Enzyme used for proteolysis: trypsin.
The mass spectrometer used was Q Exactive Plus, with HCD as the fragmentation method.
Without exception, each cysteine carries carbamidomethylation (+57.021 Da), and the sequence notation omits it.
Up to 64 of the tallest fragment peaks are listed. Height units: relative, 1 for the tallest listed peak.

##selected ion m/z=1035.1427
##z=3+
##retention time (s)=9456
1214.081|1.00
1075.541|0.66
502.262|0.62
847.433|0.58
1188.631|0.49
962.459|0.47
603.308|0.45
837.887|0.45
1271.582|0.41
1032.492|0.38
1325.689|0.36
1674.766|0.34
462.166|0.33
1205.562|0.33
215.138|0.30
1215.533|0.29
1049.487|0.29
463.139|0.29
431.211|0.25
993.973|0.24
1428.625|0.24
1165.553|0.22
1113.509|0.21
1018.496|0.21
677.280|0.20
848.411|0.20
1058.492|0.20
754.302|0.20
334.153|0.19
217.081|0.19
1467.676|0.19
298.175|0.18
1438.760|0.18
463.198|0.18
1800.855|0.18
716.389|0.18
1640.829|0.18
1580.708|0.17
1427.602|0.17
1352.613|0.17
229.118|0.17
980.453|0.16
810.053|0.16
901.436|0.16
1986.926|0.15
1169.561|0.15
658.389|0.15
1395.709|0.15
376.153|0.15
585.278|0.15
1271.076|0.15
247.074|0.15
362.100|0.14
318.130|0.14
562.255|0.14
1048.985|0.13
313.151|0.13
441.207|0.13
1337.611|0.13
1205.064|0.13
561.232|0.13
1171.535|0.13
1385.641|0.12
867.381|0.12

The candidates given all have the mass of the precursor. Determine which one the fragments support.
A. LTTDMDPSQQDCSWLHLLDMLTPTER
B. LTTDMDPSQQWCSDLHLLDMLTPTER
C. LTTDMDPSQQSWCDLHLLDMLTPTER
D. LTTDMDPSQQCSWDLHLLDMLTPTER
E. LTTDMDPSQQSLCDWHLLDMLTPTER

Option B, LTTDMDPSQQWCSDLHLLDMLTPTER. Matches among the b and y ions: 18 for A, 20 for B, 18 for C, 18 for D and 17 for E.

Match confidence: firm
Assigned peaks: 215.138 is b2+; 217.081 is int. TD; 229.118 is int. DL; 247.074 is int. DM; 298.175 is b3-H2O+; 313.151 is int. PSQ; 318.130 is int. TTD; 362.100 is int. DMD; 431.211 is b4+; 441.207 is int. PSQQ; 502.262 is y4+; 562.255 is b5+; 603.308 is y5+; 677.280 is b6+; 716.389 is y6+; 847.433 is y7+; 962.459 is y8+; 993.973 is y16++; 1048.985 is y17-H2O++; 1049.487 is y17-NH3++; 1075.541 is y9+; 1113.509 is y18-NH3++; 1165.553 is y19++; 1188.631 is y10+; 1205.064 is y20-H2O++; 1205.562 is y20-NH3++; 1214.081 is y20++; 1271.582 is y21++; 1325.689 is y11+; 1438.760 is y12+; 1640.829 is y14+; 1800.855 is y15+; 1986.926 is y16+